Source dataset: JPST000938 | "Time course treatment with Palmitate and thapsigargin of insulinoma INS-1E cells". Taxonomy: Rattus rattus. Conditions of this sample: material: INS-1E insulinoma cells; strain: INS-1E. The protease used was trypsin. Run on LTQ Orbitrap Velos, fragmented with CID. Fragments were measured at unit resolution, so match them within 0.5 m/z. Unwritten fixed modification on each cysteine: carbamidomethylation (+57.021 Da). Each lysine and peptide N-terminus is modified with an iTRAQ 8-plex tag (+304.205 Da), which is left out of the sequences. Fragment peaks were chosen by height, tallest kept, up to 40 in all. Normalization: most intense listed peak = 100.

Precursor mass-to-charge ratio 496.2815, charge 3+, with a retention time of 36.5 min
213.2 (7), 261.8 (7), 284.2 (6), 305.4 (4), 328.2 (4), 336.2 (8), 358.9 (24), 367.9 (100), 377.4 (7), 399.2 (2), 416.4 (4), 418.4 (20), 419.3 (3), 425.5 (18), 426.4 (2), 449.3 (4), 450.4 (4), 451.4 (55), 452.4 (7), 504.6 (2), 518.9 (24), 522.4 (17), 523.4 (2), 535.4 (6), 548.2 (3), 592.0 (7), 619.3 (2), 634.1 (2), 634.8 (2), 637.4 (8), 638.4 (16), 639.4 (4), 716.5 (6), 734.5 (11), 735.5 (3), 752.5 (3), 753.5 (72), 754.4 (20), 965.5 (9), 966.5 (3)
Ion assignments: 451.4 is y1, 522.4 is y2, 261.8 is y2++, 637.4 is y3, 734.5 is y4, 367.9 is y4++, 425.5 is y5++, 535.4 is y7++, 418.4 is b1, 638.4 is b3, 753.5 is b4, 377.4 is b4++, 965.5 is b6, 518.9 is b7++, 619.3 is y3-H2O, 716.5 is y4-H2O, 358.9 is y4-H2O++, 419.3 is b1 isotope, 452.4 is y1 isotope, 523.4 is y2 isotope, 639.4 is b3 isotope, 754.4 is b4 isotope, 966.5 is b6 isotope
Proposed peptides:
#1 LGYDPDAK: 99%
Mods: only the fixed ones | Molecular formula: C53[13C]14H107N15[15N]2O20 | Calculated monoisotopic mass: 1485.8289 Da | Precursor mass error: -4.2 ppm | Share of listed intensity explained: 87% | Bond coverage: 6 of 7 | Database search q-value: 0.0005 | From protein: WD repeat domain 46 (Wdr46, A0A8J8XQ12) | Precursor neutral mass: 1485.823 Da